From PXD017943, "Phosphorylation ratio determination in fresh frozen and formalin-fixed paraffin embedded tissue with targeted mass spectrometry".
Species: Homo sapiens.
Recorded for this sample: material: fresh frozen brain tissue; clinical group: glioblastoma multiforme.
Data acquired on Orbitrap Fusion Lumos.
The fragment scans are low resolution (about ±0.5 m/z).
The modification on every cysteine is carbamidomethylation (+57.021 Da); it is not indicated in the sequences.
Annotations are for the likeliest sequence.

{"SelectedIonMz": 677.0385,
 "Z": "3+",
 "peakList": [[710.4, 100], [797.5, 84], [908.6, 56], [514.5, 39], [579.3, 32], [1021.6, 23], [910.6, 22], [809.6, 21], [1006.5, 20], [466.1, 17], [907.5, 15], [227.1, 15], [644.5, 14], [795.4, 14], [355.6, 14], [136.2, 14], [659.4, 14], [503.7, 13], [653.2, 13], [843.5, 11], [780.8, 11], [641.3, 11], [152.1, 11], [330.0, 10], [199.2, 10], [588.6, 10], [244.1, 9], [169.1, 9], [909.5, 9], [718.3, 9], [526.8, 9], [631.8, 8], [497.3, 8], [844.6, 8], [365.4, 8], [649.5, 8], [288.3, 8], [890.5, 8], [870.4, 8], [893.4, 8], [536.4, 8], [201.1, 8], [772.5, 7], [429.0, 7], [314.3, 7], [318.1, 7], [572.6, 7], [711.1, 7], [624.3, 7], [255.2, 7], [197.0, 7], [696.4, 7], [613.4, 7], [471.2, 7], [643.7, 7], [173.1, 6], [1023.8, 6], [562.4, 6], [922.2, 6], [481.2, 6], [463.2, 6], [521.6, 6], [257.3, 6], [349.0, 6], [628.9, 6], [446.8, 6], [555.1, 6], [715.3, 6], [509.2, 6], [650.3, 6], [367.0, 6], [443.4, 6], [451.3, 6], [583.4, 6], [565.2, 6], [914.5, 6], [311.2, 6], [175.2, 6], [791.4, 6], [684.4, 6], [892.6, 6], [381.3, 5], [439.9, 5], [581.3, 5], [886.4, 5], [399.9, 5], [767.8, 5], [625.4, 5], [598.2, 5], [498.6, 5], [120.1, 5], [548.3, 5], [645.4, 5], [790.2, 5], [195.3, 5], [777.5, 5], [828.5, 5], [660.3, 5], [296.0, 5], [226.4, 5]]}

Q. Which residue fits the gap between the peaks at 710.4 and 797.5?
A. The peaks are 87.1 apart, matching serine (S) with residue mass 87.0.

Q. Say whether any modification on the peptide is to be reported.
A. Modified: yes (phosphorylation on S4).

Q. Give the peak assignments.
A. [(175.2, "y1 +R"), (288.3, "y2 +L"), (514.5, "y4 +PE"), (613.4, "y5 +V"), (710.4, "y6 +P"), (797.5, "y7 +S"), (910.6, "y8 +L"), (790.2, "y14 2+"), (227.1, "b2 +LL"), (451.3, "b4 +GS[Phospho]"), (907.5, "b8"), (1006.5, "b9 +V"), (497.3, "y4-NH3"), (892.6, "y8-H2O"), (581.3, "b6-H3PO4"), (809.6, "b8-H3PO4"), (908.6, "b9-H3PO4"), (1021.6, "b10-H3PO4"), (199.2, "a2"), (503.7, "b9 2+ or y9-H2O 2+"), (644.5, "parent-H3PO4 3+"), (909.5, "b9-H3PO4 isotope")]

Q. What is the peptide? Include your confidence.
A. LLGS[Phospho]LDEVVLLSPVPELR - near certain, 99%

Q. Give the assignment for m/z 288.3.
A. Peak at m/z 288.3, assigned y2: the last 2 residues (LR), charge 1+.

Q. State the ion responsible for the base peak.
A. At m/z 710.4: y6, corresponding to the last 6 residues (PVPELR), charge 1+.